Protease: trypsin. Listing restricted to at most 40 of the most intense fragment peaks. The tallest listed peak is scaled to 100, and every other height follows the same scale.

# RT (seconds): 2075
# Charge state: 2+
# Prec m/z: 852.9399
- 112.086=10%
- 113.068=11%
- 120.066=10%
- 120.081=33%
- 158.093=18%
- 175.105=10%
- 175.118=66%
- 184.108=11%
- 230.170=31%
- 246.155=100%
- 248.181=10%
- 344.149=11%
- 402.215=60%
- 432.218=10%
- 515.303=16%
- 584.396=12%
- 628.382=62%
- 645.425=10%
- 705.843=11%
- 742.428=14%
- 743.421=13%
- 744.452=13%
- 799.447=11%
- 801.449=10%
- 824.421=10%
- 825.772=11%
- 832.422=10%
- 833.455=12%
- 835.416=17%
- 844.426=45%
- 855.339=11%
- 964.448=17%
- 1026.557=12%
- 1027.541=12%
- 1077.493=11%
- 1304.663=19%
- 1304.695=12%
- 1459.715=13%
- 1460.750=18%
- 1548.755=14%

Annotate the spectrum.
175.118  y_1+ +R
246.155  y_2+ +A
432.218  y_4+ +AD
1077.493  y_10+
402.215  b_2+ +[TMT6plex]-GD
515.303  b_3+ +I
628.382  b_4+ +I
742.428  b_5+ +N
799.447  b_6+ +G
1459.715  b_12+
158.093  y_1-NH3+
344.149  y_3-NH3+
844.426  precursor-NH3++
112.086  imm(R-NH3)
120.081  imm(F)
230.170  intact tag

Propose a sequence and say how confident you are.
[TMT6plex]-GDIINGPEFTADAR
Estimated confidence: 99%
Other contenders: none close

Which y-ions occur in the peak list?
y1, y2, y4 and y10.

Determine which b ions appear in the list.
b2, b3, b4, b5, b6 and b12.

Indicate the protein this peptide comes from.
Phospho-2-dehydro-3-deoxyheptonate aldolase (HaLaN_08649, A0A699YST5, Haematococcus lacustris), residues 202 to 215 (not unique: other genes encoding it, 2).